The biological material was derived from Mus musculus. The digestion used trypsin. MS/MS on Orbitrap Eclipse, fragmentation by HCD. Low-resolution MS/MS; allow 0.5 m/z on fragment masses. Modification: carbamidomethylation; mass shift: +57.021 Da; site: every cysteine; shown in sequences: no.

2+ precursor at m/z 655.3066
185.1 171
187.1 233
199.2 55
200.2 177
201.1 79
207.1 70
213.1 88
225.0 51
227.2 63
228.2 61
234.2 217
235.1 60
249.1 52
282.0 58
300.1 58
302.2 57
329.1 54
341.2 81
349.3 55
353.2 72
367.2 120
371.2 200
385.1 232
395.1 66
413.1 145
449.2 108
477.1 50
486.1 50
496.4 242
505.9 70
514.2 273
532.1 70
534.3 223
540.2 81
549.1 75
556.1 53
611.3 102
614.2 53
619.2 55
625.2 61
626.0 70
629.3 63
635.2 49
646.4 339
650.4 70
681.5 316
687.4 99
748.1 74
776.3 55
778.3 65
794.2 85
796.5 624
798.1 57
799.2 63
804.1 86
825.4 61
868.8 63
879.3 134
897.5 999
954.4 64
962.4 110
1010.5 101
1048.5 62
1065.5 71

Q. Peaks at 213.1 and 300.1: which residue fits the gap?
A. A residue mass of 87.0, that of serine (S), matches the observed gap of 87.0.

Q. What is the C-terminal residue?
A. Lysine, symbol K.

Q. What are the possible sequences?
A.
* [-17.0265]-QTSLTDFYHSK [confident, 99%]

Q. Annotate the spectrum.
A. a2+ at 185.1; b2+ at 213.1; y2+ at 234.2; b3-H2O+ at 282.0; b3+ at 300.1; y5++ at 341.2; y3-H2O+ at 353.2; y3+ at 371.2; a4+ at 385.1; b4-H2O+ at 395.1; b4+ at 413.1; y7++ at 449.2; y8++ at 505.9; b5+ at 514.2; y4+ at 534.3; b6-H2O+ at 611.3; b6+ at 629.3; precursor-H2O++ at 646.4; y5+ at 681.5; b7+ at 776.3; y6-H2O+ at 778.3; y6+ at 796.5; y7-H2O+ at 879.3; y7+ at 897.5; y8+ at 1010.5; a9+ at 1048.5

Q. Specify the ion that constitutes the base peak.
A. Ion y7+ is the peak at m/z 897.5: the last 7 residues (TDFYHSK), charge 1+.